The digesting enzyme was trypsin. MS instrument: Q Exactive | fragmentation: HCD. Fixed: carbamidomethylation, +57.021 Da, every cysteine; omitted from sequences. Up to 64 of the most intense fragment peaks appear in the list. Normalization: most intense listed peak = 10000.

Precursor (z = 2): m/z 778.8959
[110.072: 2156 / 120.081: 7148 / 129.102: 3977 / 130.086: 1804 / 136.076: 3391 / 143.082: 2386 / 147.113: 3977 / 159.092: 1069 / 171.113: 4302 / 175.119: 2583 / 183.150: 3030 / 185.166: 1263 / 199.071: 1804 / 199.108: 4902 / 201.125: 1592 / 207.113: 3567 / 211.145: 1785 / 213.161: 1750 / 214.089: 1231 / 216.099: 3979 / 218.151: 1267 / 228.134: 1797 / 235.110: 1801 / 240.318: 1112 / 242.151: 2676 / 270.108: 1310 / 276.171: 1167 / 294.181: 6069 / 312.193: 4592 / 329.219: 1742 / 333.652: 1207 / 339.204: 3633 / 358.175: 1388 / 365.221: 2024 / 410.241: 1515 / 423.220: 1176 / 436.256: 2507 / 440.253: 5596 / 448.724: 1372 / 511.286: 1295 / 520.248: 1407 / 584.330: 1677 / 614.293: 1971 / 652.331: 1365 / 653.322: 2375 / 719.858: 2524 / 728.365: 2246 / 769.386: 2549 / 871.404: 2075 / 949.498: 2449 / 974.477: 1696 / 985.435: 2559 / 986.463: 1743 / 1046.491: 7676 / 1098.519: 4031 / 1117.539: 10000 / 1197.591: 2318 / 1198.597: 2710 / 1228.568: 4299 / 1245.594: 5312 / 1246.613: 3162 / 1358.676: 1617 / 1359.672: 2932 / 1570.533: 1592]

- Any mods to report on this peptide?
  No modifications to list.

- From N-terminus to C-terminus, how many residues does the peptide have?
  A total of 15 residues.

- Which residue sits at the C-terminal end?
  Lysine, written K.

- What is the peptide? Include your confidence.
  {"TPIQAGGYGEFAAFK": 0.99}

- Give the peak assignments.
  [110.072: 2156 n/a / 120.081: 7148 imm. F / 129.102: 3977 y1-H2O / 130.086: 1804 y1-NH3 / 136.076: 3391 imm. Y / 143.082: 2386 internal AA / 147.113: 3977 y1 / 159.092: 1069 n/a / 171.113: 4302 a2 / 175.119: 2583 n/a / 183.150: 3030 internal PI-CO / 185.166: 1263 n/a / 199.071: 1804 n/a / 199.108: 4902 b2 / 201.125: 1592 n/a / 207.113: 3567 n/a / 211.145: 1785 internal PI / 213.161: 1750 n/a / 214.089: 1231 n/a / 216.099: 3979 n/a / 218.151: 1267 n/a / 228.134: 1797 n/a / 235.110: 1801 n/a / 240.318: 1112 n/a / 242.151: 2676 internal IQ / 270.108: 1310 n/a / 276.171: 1167 y2-H2O / 294.181: 6069 y2 / 312.193: 4592 b3 / 329.219: 1742 n/a / 333.652: 1207 n/a / 339.204: 3633 internal PIQ / 358.175: 1388 n/a / 365.221: 2024 y3 / 410.241: 1515 internal PIQA / 423.220: 1176 b4-NH3 / 436.256: 2507 y4 / 440.253: 5596 b4 / 448.724: 1372 n/a / 511.286: 1295 b5 / 520.248: 1407 n/a / 584.330: 1677 n/a / 614.293: 1971 y12-H2O²⁺ / 652.331: 1365 n/a / 653.322: 2375 n/a / 719.858: 2524 y14-NH3²⁺ / 728.365: 2246 y14²⁺ / 769.386: 2549 y7 / 871.404: 2075 n/a / 949.498: 2449 n/a / 974.477: 1696 b10 / 985.435: 2559 n/a / 986.463: 1743 n/a / 1046.491: 7676 y10 / 1098.519: 4031 n/a / 1117.539: 10000 y11 / 1197.591: 2318 n/a / 1198.597: 2710 n/a / 1228.568: 4299 y12-NH3 / 1245.594: 5312 y12 / 1246.613: 3162 n/a / 1358.676: 1617 y13 / 1359.672: 2932 n/a / 1570.533: 1592 n/a]

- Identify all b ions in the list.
  b2, b3, b4, b5 and b10.

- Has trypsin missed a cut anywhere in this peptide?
  It has none.

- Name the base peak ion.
  The m/z 1117.539 peak is y11, meaning the last 11 residues (AGGYGEFAAFK), charge 1+.